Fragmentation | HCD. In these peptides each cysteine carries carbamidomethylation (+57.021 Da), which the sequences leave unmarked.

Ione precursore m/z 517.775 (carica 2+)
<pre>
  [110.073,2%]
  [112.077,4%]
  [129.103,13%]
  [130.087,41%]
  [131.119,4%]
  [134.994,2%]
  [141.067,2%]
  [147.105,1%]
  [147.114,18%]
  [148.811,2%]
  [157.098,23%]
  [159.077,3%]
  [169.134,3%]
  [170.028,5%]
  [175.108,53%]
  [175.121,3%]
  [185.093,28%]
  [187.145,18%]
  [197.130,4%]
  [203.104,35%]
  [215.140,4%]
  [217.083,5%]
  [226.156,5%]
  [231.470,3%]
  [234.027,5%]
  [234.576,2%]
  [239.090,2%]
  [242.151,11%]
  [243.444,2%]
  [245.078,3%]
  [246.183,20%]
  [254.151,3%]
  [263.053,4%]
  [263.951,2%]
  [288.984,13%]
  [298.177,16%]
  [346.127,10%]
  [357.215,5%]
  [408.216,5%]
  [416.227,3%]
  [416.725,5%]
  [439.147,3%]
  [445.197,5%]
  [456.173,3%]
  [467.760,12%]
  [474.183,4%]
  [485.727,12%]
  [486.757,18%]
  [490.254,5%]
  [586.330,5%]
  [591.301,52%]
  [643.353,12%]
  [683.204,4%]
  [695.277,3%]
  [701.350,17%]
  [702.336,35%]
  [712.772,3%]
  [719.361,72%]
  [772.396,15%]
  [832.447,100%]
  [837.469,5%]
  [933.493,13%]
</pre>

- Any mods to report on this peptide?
  Nope.

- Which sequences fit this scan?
  TTLQTDEVK (high, 99%)

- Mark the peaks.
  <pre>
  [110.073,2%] unknown
  [112.077,4%] unknown
  [129.103,13%] y1-H2O
  [130.087,41%] y1-NH3
  [131.119,4%] unknown
  [134.994,2%] unknown
  [141.067,2%] unknown
  [147.105,1%] unknown
  [147.114,18%] y1
  [148.811,2%] unknown
  [157.098,23%] unknown
  [159.077,3%] unknown
  [169.134,3%] unknown
  [170.028,5%] unknown
  [175.108,53%] a2
  [175.121,3%] unknown
  [185.093,28%] b2-H2O
  [187.145,18%] internal TL-CO
  [197.130,4%] internal TL-H2O
  [203.104,35%] b2
  [215.140,4%] internal TL
  [217.083,5%] internal TD
  [226.156,5%] unknown
  [231.470,3%] unknown
  [234.027,5%] unknown
  [234.576,2%] unknown
  [239.090,2%] unknown
  [242.151,11%] internal LQ
  [243.444,2%] unknown
  [245.078,3%] internal DE
  [246.183,20%] y2
  [254.151,3%] unknown
  [263.053,4%] unknown
  [263.951,2%] unknown
  [288.984,13%] unknown
  [298.177,16%] b3-H2O
  [346.127,10%] internal TDE
  [357.215,5%] y3-H2O
  [408.216,5%] y7-NH3 2+
  [416.227,3%] unknown
  [416.725,5%] y7 2+
  [439.147,3%] unknown
  [445.197,5%] internal TDEV
  [456.173,3%] unknown
  [467.760,12%] unknown
  [474.183,4%] internal QTDE
  [485.727,12%] unknown
  [486.757,18%] unknown
  [490.254,5%] y4
  [586.330,5%] unknown
  [591.301,52%] y5
  [643.353,12%] unknown
  [683.204,4%] unknown
  [695.277,3%] unknown
  [701.350,17%] y6-H2O
  [702.336,35%] y6-NH3
  [712.772,3%] unknown
  [719.361,72%] y6
  [772.396,15%] unknown
  [832.447,100%] y7
  [837.469,5%] unknown
  [933.493,13%] y8
</pre>